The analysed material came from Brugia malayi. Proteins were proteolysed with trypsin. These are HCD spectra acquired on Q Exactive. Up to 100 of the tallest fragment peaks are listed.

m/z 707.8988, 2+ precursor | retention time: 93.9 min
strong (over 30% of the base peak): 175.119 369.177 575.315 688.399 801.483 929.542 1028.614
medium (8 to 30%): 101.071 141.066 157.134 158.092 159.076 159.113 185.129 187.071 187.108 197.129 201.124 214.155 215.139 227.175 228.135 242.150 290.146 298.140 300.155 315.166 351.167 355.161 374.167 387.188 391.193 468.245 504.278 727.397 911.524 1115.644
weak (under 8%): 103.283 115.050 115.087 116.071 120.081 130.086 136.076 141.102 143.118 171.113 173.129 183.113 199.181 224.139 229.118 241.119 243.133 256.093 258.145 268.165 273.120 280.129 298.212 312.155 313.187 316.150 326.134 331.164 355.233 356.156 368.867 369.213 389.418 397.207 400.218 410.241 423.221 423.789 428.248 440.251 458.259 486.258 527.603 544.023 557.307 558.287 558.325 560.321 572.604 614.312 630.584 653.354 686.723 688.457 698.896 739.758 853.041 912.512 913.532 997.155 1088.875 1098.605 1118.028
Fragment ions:
y1	175.119
y2	290.146
y3	391.193
y4	504.278
y5	575.315
y6	688.399
y7	801.483
y8	929.542
y9	1028.614
y10	1115.644
y10++	558.325
b2	187.071
b3	300.155
b4	387.188
b5	486.258
b6	614.312
b7	727.397
b9	911.524
y1-NH3	158.092
y2-NH3	273.120
y3-NH3	374.167
y5-H2O	557.307
y5-NH3	558.287
y8-NH3	912.512
b4-H2O	369.177
b5-H2O	468.245
a2	159.076
a5	458.259
precursor-H2O++	698.896
internal IA-CO	157.134
internal SV-CO	159.113
internal LS-CO	173.129
internal LS-H2O	183.113
internal IA	185.129
internal SV	187.108
internal LT-H2O	197.129
internal LI-CO	199.181
internal LS	201.124
internal QL-CO	214.155
internal LT	215.139
internal LI	227.175
internal VQ	228.135
internal DL	229.118
internal QL	242.150
internal DLS-H2O	298.140
internal LIA	298.212
internal SVQ	315.166
internal DLS	316.150
internal QLI	355.233
internal LSVQ	428.248
imm Q	101.071
Assignment: ADLSVQLIALTDR
Confidence in the match: secure, 99%
Other candidates: none close
PTMs: none; Matched intensity: 81%; Cleavages seen: 11 of 12; Neutral mass: 1413.783 Da; Residues the ladder does not order: A1-D2